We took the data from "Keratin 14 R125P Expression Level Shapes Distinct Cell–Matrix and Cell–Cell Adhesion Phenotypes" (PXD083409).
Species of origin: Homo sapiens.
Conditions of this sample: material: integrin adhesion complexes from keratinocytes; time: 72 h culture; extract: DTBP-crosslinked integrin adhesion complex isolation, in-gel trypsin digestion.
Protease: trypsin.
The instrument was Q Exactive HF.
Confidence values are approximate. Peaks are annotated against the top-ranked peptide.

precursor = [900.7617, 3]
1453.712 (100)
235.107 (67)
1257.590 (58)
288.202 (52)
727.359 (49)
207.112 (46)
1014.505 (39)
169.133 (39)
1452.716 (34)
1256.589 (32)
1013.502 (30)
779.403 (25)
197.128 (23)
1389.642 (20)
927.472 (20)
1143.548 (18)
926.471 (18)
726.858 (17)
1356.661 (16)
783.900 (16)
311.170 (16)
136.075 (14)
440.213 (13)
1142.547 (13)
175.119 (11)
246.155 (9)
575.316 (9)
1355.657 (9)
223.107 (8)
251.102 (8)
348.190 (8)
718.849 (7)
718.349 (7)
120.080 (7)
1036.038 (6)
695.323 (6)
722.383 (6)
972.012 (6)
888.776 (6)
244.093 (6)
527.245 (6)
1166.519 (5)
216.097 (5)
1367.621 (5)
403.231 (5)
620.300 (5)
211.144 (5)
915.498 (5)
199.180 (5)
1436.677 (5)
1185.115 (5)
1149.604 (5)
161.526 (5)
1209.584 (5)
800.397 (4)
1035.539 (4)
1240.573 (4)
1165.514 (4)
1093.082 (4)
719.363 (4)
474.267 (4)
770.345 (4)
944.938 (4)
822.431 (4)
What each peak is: 175.119 (y1 +R); 288.202 (y2 +L); 1209.584 (y11); 800.397 (y15(2+)); 251.102 (b2 +SY); 223.107 (a2); 120.080 (imm. F); 136.075 (imm. Y)
Ranking:
1) SYLFNIM(ox)DTPGHVN(deam)FSDEVTAGLR - 0.25
2) SYLFNIM(ox)DTPGHVNFSDEVTAGLR(cit) - 0.05
The fragments leave the site open.
Neutral mass: 2699.263 Da